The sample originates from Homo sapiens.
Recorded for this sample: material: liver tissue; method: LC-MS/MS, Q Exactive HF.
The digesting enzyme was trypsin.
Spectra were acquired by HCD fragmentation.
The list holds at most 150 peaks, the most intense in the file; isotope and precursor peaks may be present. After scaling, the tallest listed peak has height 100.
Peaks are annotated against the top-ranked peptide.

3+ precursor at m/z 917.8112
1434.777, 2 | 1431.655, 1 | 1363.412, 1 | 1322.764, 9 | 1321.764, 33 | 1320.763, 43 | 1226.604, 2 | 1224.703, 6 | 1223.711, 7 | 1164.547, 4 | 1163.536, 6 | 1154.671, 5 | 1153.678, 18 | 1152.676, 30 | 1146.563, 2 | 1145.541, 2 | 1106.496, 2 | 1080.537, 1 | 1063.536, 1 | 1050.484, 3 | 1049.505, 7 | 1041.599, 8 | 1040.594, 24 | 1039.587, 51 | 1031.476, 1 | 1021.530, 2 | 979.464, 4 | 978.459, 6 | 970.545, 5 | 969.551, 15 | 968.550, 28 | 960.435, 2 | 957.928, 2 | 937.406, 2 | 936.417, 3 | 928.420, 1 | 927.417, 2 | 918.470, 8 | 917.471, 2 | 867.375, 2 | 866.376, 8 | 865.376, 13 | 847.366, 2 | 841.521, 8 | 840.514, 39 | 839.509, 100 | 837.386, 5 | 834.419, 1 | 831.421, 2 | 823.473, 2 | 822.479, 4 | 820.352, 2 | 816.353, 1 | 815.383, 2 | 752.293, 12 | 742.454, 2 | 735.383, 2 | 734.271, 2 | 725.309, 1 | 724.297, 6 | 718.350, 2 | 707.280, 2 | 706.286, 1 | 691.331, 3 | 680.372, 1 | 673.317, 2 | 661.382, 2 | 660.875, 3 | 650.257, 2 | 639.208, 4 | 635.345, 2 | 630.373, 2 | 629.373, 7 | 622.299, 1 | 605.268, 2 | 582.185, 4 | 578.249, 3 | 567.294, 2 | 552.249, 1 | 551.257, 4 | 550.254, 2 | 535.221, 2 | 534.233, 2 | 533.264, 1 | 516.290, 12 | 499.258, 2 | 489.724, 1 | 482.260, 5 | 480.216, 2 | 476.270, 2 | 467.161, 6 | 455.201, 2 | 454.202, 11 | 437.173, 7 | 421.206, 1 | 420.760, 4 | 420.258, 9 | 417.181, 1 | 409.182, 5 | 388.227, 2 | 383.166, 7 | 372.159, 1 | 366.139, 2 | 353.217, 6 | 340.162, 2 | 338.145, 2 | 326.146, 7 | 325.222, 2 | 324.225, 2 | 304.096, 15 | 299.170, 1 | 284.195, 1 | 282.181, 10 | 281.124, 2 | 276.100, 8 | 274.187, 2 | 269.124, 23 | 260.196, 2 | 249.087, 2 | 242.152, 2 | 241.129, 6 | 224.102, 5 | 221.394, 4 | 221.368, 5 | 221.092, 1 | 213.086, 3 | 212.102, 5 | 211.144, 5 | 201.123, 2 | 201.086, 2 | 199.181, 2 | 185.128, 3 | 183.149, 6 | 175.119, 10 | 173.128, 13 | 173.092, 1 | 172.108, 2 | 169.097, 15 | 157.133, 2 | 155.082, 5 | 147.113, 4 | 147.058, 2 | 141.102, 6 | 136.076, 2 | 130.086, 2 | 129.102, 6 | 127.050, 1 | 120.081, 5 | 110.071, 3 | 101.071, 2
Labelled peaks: 175.119: y1, 274.187: y2, 388.227: y3, 516.290: y4, 629.373: y5, 742.454: y6, 839.509: y7, 420.258: y7(2+), 968.550: y8, 1039.587: y9, 1152.676: y10, 1223.711: y11, 1320.763: y12, 304.096: b2, 467.161: b3, 582.185: b4, 639.208: b5, 752.293: b6, 865.376: b7, 978.459: b8, 1049.505: b9, 1163.536: b11, 1431.655: b14, 499.258: y4-17, 822.479: y7-17, 476.270: y8-17(2+), 847.366: b7-18, 1031.476: b9-18, 147.058: a1, 276.100: a2, 724.297: a6, 837.386: a7, 141.102: internal-PA-28, 155.082: internal-GP, 157.133: internal-IA-28, 169.097: internal-PA, 173.092: internal-AE-28, 183.149: internal-PL-28, 185.128: internal-IA, 201.086: internal-AE, 211.144: internal-PL, 212.102: internal-NP, 269.124: internal-PGN, 282.181: internal-PAL, 284.195: internal-GIL, 299.170: internal-IAGG, 326.146: internal-GPGN, 340.162: internal-GNPA, 353.217: internal-PALA, 482.260: internal-PALAE, 101.071: imm. Q, 136.076: imm. Y, 420.760: y7(2+) 13C, 630.373: y5 13C, 840.514: y7 13C, 841.521: y7 13C2, 866.376: b7 13C, 867.375: b7 13C2, 969.551: y8 13C, 979.464: b8 13C, 1040.594: y9 13C, 1041.599: y9 13C2, 1153.678: y10 13C, 1164.547: b11 13C, 1321.764: y12 13C, 1322.764: y12 13C2
Peptide: (carb)-MEYDGILIAGGPGNPALAEPLIQNVR
Reliability: 99%
Chemical formula: C121H195N33O38S; Precursor error: +2.0 ppm; Intensity explained: 75%; Backbone bonds with an ion: 21 of 25; Precursor neutral mass: 2750.412 Da; Order not fixed by the main ion series: M1-E2, P12-N14